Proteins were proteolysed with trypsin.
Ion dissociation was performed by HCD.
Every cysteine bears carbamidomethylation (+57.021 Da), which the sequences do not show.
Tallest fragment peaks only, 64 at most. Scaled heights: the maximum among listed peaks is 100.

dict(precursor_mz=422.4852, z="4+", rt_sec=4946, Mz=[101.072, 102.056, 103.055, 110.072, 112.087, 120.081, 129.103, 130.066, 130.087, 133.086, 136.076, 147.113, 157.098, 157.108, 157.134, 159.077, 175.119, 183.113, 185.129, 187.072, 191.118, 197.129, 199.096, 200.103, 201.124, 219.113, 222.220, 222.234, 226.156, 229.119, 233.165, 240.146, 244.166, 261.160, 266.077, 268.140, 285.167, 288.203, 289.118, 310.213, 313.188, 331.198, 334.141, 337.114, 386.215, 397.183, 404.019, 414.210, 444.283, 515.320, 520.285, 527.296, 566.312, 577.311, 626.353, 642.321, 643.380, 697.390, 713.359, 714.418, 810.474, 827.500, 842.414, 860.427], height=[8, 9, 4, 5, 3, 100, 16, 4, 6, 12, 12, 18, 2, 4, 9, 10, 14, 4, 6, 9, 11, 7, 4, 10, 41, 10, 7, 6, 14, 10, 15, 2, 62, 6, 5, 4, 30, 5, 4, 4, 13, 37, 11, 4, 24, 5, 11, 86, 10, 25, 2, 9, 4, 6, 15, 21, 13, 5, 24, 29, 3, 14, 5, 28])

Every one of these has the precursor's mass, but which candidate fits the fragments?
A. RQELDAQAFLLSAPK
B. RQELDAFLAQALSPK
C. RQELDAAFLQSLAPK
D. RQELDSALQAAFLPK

The peptide is RQELDAFLAQALSPK (B). b and y ions matched in the spectrum: 8 for A, 14 for B, 9 for C and 6 for D.

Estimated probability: 99%
Peaks accounted for: 147.113 y1 | 244.166 y2 | 331.198 y3 | 444.283 y4 | 515.320 y5 | 643.380 y6 | 714.418 y7 | 827.500 y8 | 285.167 b2 | 414.210 b3 | 527.296 b4 | 642.321 b5 | 713.359 b6 | 860.427 b7 | 129.103 y1-H2O | 130.087 y1-NH3 | 226.156 y2-H2O | 313.188 y3-H2O | 157.098 y3-H2O++ | 626.353 y6-NH3 | 697.390 y7-NH3 | 810.474 y8-NH3 | 268.140 b2-NH3 | 397.183 b3-NH3 | 199.096 b3-NH3++ | 842.414 b7-H2O | 386.215 a3 | 157.134 int(LA-CO) | 159.077 int(DA-CO) | 183.113 int(LS-H2O) | 185.129 int(LA) | 187.072 int(DA) | 191.118 int(AF-CO) | 200.103 int(AQ) | 201.124 int(LS) | 219.113 int(AF) | 229.119 int(LD) | 233.165 int(FL-CO) | 261.160 int(FL) | 334.141 int(DAF) | 101.072 imm Q | 102.056 imm E | 112.087 imm R-NH3 | 120.081 imm F